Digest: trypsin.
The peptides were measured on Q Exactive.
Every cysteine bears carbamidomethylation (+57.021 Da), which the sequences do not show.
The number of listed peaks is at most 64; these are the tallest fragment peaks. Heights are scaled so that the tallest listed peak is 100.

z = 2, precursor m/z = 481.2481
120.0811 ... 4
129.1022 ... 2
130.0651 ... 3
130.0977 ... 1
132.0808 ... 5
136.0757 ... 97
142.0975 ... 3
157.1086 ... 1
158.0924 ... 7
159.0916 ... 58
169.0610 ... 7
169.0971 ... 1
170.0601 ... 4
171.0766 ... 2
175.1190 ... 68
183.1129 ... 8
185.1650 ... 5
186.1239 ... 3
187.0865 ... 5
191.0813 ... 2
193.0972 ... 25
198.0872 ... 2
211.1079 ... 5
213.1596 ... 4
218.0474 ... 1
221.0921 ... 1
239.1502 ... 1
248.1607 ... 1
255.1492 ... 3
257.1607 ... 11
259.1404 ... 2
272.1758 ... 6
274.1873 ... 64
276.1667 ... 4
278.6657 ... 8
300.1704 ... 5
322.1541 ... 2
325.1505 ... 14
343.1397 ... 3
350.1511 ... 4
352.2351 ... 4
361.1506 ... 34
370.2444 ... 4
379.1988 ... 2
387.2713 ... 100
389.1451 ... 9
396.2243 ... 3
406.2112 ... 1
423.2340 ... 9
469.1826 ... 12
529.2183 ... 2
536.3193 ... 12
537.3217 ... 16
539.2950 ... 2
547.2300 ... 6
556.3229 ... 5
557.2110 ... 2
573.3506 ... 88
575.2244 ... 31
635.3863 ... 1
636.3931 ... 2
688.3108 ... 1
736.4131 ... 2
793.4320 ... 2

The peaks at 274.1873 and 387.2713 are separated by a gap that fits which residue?
Between the peaks lies a gap of 113.0840, matching leucine or isoleucine (L/I), for which the residue mass is 113.0841.

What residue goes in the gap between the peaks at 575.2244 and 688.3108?
For a gap of 113.0864, the match is leucine or isoleucine (L/I), with residue mass 113.0841.

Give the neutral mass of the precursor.
Result 960.482 Da; calc: (m/z − 1.00728) × 2.

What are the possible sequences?
[Gln->pyro-Glu]-QGGYWLVR (99%)

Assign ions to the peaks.
175.1190 → y1
274.1873 → y2
387.2713 → y3
573.3506 → y4
736.4131 → y5
793.4320 → y6
169.0610 → b2
389.1451 → b4
575.2244 → b5
688.3108 → b6
157.1086 → y1-H2O
158.0924 → y1-NH3
257.1607 → y2-NH3
370.2444 → y3-NH3
556.3229 → y4-NH3
278.6657 → y4-NH3(2+)
557.2110 → b5-H2O
198.0872 → a3
361.1506 → a4
547.2300 → a5
185.1650 → internal LV-CO
193.0972 → internal GY-CO
213.1596 → internal LV
221.0921 → internal GY
272.1758 → internal WL-CO
300.1704 → internal WL
322.1541 → internal YW-CO
350.1511 → internal YW
136.0757 → imm(Y)
159.0916 → imm(W)

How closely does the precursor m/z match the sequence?
Calculated m/z: 481.2482; error: -0.1 ppm.

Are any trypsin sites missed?
No missed sites.

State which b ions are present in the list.
b2, b4, b5 and b6.

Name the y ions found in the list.
y1, y2, y3, y4, y5 and y6.